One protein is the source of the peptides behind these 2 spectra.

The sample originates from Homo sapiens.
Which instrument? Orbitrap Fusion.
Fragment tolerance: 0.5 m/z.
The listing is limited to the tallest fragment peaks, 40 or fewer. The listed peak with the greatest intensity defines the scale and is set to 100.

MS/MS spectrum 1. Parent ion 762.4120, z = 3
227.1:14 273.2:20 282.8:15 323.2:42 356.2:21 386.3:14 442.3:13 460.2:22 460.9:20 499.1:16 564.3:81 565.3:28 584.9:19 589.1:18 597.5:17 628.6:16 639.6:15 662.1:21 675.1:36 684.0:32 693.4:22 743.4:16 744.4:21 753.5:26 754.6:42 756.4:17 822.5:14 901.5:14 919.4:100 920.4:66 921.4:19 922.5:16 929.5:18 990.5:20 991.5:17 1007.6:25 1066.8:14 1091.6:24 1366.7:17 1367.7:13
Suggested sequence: K[+8.0142]K[+8.0142]LELDGEK[+8.0142]ETAPEEPGSPAK[+8.0142]
ID confidence: 99%
Annotation:
- y9, 919.4
- y6, 564.3
- y9 13C, 920.4
- y3, 323.2
- b12-H2O++, 675.1
- b12++, 684.0
- y6 13C, 565.3
- y11, 1091.6
- y7, 693.4
- y9++, 460.2
- b2, 273.2
- y10, 990.5
- b8, 929.5
- b12, 1366.7
- p-H2O+++, 756.4
- b6 or y14++, 743.4
- b11-H2O++, 639.6
- y6++, 282.8
- y8, 822.5
- b3, 386.3
- b12 13C, 1367.7

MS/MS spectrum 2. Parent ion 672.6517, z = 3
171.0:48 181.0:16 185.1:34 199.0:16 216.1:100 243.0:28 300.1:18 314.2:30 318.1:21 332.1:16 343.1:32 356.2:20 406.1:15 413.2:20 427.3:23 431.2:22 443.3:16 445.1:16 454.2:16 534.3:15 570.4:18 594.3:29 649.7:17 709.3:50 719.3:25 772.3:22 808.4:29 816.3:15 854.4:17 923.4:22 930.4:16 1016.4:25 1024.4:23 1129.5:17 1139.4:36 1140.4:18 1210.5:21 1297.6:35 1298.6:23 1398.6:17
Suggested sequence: GLSQMTTSADTDVDTSK[+8.0142]DK[+8.0142]
ID confidence: 99%
Annotation:
- y6, 709.3
- b2, 171.0
- y10, 1139.4
- y12, 1297.6
- y5, 594.3
- y7, 808.4
- b7, 719.3
- y9, 1024.4
- y12 13C, 1298.6
- y8, 923.4
- y11, 1210.5
- y10 13C, 1140.4
- y10++, 570.4
- y12++, 649.7
- y13, 1398.6
- y3, 406.1
- y15++, 816.3

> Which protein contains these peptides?
Beta-adducin (ADD2, P35612).

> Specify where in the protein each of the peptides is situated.
KKLELDGEKETAPEEPGSPAK (575-595), GLSQMTTSADTDVDTSKDK (665-683).

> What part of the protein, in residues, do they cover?
40 of 726 residues (6%).